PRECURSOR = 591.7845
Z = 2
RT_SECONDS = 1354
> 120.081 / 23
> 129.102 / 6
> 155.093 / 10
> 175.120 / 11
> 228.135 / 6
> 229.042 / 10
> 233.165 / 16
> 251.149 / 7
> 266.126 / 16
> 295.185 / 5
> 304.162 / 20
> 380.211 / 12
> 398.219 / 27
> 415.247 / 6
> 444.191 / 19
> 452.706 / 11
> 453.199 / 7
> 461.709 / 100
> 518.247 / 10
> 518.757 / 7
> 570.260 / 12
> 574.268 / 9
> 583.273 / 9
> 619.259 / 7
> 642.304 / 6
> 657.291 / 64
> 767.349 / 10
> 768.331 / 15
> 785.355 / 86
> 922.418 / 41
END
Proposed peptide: FLHQSHEER (confidence 0.99)
Modifications: none
Precursor mass error: -2.8 ppm
Bond coverage: 7 of 8
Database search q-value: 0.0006
Protein match: Ferritin heavy chain (FTH1, P02794)
Taxon: Homo sapiens
Neutral mass: 1181.554 Da
Termini: one end was not made by the enzyme
Stretches of unproven order: H6-E7
Marked peaks: 175.120 is y1+; 304.162 is y2+; 570.260 is y4+; 657.291 is y5+; 785.355 is y6+; 922.418 is y7+; 461.709 is y7++; 518.247 is y8++; 398.219 is b3+; 767.349 is y6-H2O+; 768.331 is y6-NH3+; 452.706 is y7-H2O++; 453.199 is y7-NH3++; 380.211 is b3-H2O+; 233.165 is a2+; 583.273 is precursor-NH3++; 251.149 is LH internal; 266.126 is HQ internal; 120.081 is Imm-F

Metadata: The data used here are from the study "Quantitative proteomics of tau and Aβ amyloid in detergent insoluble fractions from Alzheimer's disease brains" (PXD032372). organism=Homo sapiens. Sample conditions: material: frontal cortex; clinical group: Alzheimer's disease. The sample was digested using trypsin. Instrument: Orbitrap Eclipse; fragmentation: HCD.